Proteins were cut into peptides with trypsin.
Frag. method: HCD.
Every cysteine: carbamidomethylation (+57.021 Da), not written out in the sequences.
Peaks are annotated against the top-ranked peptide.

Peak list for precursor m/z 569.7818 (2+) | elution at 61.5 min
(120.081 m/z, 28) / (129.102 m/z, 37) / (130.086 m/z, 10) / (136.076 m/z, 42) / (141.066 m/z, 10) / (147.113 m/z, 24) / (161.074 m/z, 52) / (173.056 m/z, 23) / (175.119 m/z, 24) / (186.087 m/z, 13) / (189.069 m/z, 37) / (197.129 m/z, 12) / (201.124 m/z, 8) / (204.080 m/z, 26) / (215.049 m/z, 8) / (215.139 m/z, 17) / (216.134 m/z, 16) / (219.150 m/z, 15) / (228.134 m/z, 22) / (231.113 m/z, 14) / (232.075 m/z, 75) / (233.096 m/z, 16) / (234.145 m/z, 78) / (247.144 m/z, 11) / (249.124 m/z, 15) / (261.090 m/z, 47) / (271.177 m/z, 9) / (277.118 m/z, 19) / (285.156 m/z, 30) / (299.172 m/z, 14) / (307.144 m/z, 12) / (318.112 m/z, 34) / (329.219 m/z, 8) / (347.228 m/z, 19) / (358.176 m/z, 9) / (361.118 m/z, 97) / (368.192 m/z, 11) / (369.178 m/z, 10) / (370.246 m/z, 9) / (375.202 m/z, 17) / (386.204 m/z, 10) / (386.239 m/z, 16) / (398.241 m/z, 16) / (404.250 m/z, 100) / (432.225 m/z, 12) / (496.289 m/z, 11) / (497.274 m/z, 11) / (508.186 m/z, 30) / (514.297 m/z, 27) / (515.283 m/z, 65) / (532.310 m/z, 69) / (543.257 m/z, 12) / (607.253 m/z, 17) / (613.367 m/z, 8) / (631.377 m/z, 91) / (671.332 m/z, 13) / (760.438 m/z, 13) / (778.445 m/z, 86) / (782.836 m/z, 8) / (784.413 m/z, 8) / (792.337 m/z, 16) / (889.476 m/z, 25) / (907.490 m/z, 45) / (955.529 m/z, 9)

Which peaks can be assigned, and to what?
- Imm-F, 120.081
- y1-18, 129.102
- y1-17, 130.086
- y1, 147.113
- int. QG, 186.087
- int. LS, 201.124
- a2, 204.080
- y2-18, 216.134
- int. FV-28, 219.150
- int. VQ, 228.134
- b2, 232.075
- int. ME-28, 233.096
- y2, 234.145
- int. FV, 247.144
- int. EF-28, 249.124
- int. ME, 261.090
- int. EF, 277.118
- int. VQG, 285.156
- int. QGL, 299.172
- y3-18, 329.219
- y3, 347.228
- b3, 361.118
- int. FVQ, 375.202
- int. QGLS, 386.204
- y4-18, 386.239
- int. VQGL, 398.241
- y4, 404.250
- int. FVQG, 432.225
- b4, 508.186
- y5-18, 514.297
- y5-17, 515.283
- y5, 532.310
- b5, 607.253
- y6-18, 613.367
- y6, 631.377
- y7-18, 760.438
- y7, 778.445
- b7, 792.337
- y8-18, 889.476
- y8, 907.490

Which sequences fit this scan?
#1 [Carbamyl]-GMEFVQGLSK - secure

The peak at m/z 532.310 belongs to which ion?
The peak at m/z 532.310 is assigned to y5, which represents the last 5 residues (QGLSK), charge 1+.